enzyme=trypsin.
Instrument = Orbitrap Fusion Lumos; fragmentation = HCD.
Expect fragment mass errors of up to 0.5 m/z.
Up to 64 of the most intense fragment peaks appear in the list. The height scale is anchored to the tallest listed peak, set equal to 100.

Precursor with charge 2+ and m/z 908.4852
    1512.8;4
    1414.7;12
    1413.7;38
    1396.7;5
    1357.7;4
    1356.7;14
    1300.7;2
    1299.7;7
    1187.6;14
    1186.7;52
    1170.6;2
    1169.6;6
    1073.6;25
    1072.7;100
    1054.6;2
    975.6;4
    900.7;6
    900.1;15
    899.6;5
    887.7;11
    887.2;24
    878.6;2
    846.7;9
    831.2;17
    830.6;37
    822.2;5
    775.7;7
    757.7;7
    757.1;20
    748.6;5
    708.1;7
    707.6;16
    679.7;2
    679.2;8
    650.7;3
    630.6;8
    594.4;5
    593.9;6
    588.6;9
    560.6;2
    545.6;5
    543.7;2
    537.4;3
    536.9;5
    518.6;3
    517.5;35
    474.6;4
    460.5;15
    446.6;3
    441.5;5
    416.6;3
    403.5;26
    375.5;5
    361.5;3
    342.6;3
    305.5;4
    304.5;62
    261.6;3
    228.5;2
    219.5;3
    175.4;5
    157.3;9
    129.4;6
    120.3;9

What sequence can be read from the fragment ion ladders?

Precursor (2+) at m/z 908.4852: neutral mass 1814.956 Da.

Reading from the C-terminal end, the y series starts at water plus a proton (19.018):
y1 175.4: +156.4 = R
y3 416.6: +241.2 = tentatively K/Q + L/I, order unknown
y4 545.6: +129.0 = E
y6 775.7: +230.1 = tentatively D + D, or E + T, or M + V, order unknown
y7 846.7: +71.0 = A
y8 975.6: +128.9 = E
y9 1072.7: +97.1 = P
y10 1186.7: +114.0 = N
y11 1299.7: +113.0 = L/I
y12 1356.7: +57.0 = G
y13 1413.7: +57.0 = G
End of the y ladder to MH+: 402.3 = an open gap

b series, read from the N-terminus, beginning at a proton (1.007):
b(n) 157.3: +156.3 = tentatively R, or G + V, order unknown
b(n) 304.5: +147.2 = F
b(n) 403.5: +99.0 = V
b(n) 460.5: +57.0 = G
b(n) 517.5: +57.0 = G
b(n) 630.6: +113.1 = L/I

Partial sequence: <gap 156.3>FVGGLNPEA<gap 230.1>E<gap 241.2>R. Any L could be I.

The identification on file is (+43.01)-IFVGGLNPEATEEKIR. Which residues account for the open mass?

- (+43.01)-I: calculated 156.090, observed 156.3
- TE: calculated 230.090, observed 230.1
- KI: calculated 241.179, observed 241.2
Calculated mass 1814.953 Da; observed 1814.956 Da.

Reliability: 90%
Explained peaks:
* 175.4 = y1
* 416.6 = y3
* 545.6 = y4
* 775.7 = y6
* 846.7 = y7
* 975.6 = y8
* 1072.7 = y9
* 536.9 = y9^2
* 1186.7 = y10
* 593.9 = y10^2
* 1299.7 = y11
* 650.7 = y11^2
* 1356.7 = y12
* 679.2 = y12^2
* 1413.7 = y13
* 707.6 = y13^2
* 757.1 = y14^2
* 830.6 = y15^2
* 157.3 = b1
* 304.5 = b2
* 403.5 = b3
* 460.5 = b4
* 517.5 = b5
* 630.6 = b6
* 1054.6 = y9-H2O
* 1169.6 = y10-NH3
* 129.4 = a1
* 375.5 = a3
* 899.6 = precursor-H2O^2
* 120.3 = F immonium
* 518.6 = b5 13C
* 1073.6 = y9 13C
* 1170.6 = y10-NH3 13C
* 1187.6 = y10 13C
* 1300.7 = y11 13C
* 1357.7 = y12 13C
* 1414.7 = y13 13C